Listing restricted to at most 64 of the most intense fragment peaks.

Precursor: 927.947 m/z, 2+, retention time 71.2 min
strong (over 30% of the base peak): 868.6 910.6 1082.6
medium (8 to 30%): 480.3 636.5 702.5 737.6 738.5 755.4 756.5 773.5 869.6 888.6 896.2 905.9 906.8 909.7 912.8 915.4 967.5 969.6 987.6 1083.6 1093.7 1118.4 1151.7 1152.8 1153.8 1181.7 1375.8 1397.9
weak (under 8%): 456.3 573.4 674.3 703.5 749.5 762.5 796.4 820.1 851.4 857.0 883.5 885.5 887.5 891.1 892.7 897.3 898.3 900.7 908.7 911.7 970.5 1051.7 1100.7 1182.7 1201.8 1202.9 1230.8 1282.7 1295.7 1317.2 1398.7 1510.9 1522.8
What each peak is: y4 = 480.3 | b5 = 573.4 | y6 = 636.5 | b6 = 674.3 | y7 = 737.6 | y7+i = 738.5 | b7-H2O = 755.4 | b7 = 773.5 | y8-NH3 = 851.4 | y8 = 868.6 | y8+i = 869.6 | b8 = 888.6 | y9 = 967.5 | b9-H2O = 969.6 | b9 = 987.6 | y10 = 1082.6 | y10+i = 1083.6 | b10-H2O = 1100.7 | y11 = 1181.7 | y11+i = 1182.7 | b11-H2O = 1201.8 | y12 = 1282.7 | b13 = 1375.8 | y13 = 1397.9 | y13+i = 1398.7 | y14 = 1510.9 | b14 = 1522.8
Suggested sequence: NTELDTVN(+0.98)VMTGVFTGR (prob. 0.98)
Mods: deamidation on N8 | Formula: C78H127N21O29S | Matched intensity: 56% | Cleavages seen: 11 of 16 | From protein: Phosphoenolpyruvate carboxykinase (ATP) (pckA, A0A1M6AEM9) | Position in protein: 43-59 | Protein's organism: Butyrivibrio fibrisolvens | Measured neutral mass: 1853.879 Da | Residues the ladder does not order: N1-E3, G12-V13, T15-R17

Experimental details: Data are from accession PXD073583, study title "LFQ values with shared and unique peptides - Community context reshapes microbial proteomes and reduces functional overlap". Cell pellets sonicated, proteins separated by SDS-PAGE with in-gel digestion, or S-Trap plus basic pH reversed-phase fractionation for pairwise pellets; supernatants enriched with StrataClean beads then gel. C18 nanoLC, CID data-dependent MS/MS on LTQ Orbitrap, Velos Pro or Elite. The sample: medium: YCFA medium. For digestion, trypsin was used. Acquired with CID fragmentation. Fragment tolerance: 0.5 m/z.